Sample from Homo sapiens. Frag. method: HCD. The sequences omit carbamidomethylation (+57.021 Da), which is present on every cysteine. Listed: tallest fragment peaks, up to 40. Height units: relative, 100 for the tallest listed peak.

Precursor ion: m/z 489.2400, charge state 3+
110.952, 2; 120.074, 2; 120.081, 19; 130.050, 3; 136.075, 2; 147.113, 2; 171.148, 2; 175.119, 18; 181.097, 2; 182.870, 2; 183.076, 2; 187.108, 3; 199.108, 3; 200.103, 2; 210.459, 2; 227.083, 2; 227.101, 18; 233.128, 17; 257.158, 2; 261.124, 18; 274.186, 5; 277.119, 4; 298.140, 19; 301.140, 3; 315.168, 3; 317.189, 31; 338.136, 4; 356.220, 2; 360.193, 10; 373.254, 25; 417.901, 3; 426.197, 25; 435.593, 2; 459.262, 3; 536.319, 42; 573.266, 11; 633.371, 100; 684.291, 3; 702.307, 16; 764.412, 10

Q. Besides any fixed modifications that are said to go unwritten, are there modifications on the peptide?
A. No modification to report.

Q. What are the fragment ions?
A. 175.119 (y1 +R) | 274.186 (y2 +V) | 373.254 (y3 +V) | 536.319 (y4 +Y) | 633.371 (y5 +P) | 317.189 (y5^2) | 764.412 (y6 +M) | 227.101 (b2 +PE) | 298.140 (b3 +A) | 426.197 (b4 +Q) | 573.266 (b5 +F) | 702.307 (b6 +E) | 257.158 (y2-NH3) | 684.291 (b6-H2O) | 199.108 (a2) | 200.103 (internal-AQ) | 233.128 (internal-PY-CO) | 261.124 (internal-PY) | 277.119 (internal-FE) | 360.193 (internal-PYV) | 459.262 (internal-PYVV) | 120.081 (imm(F)) | 136.075 (imm(Y))

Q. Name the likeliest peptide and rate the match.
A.
1. PEAQFEMPYVVR	90%

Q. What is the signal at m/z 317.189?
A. That peak, m/z 317.189, is y5^2: the last 5 residues (PYVVR), charge 2+.

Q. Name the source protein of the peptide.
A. Protein arginine N-methyltransferase 5 (PRMT5, O14744), residues 494 to 505.

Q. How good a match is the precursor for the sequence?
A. A theoretical m/z of 489.2430 puts the error at -6.1 ppm.

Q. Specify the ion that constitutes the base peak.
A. m/z: 633.371 | Ion: y5 | Description: the last 5 residues (PYVVR), charge 1+